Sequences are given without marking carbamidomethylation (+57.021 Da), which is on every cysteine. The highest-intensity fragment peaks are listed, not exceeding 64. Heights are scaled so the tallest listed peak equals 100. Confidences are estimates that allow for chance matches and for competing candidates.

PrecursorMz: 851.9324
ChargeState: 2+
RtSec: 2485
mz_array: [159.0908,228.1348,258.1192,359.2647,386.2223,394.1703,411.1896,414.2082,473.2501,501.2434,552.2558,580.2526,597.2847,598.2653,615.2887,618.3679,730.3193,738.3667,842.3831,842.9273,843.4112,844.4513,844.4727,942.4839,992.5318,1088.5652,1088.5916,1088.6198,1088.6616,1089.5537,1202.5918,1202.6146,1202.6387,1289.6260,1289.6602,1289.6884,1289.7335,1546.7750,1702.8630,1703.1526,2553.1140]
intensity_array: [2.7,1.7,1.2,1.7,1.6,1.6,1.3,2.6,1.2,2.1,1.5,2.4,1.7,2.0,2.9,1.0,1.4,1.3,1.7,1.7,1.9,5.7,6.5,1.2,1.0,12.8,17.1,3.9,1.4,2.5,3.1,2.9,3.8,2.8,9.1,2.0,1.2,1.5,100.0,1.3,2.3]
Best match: GVAWSNPFPECVIVK
Confidence: near certain
Theoretical neutral mass: 1701.8549 Da
Precursor error: -2.7 ppm
Measured neutral mass: 1701.850 Da
Residues whose order the peaks leave open: G1-V2, P7-F8, P9-E10, C11-V12, I13-K15
Assigned peaks:
159.09	immonium W
228.13	b3
359.26	y3
414.21	b4
473.25	a5
501.24	b5
597.28	b6-18
598.27	b6-17
615.29	b6
618.37	y5
730.32	int. PFPECV
738.37	y12^2+
842.38	b8-17
842.93	p-18^2+
843.41	p-17^2+
844.45	y7
1088.59	y9
1202.61	y10
1289.66	y11
1546.78	y13
1702.86	p

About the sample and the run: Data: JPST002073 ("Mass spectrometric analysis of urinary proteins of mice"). Sample organism: Mus musculus. The sample: material: urine. Cleaved with trypsin. Source instrument: TripleTOF 5600.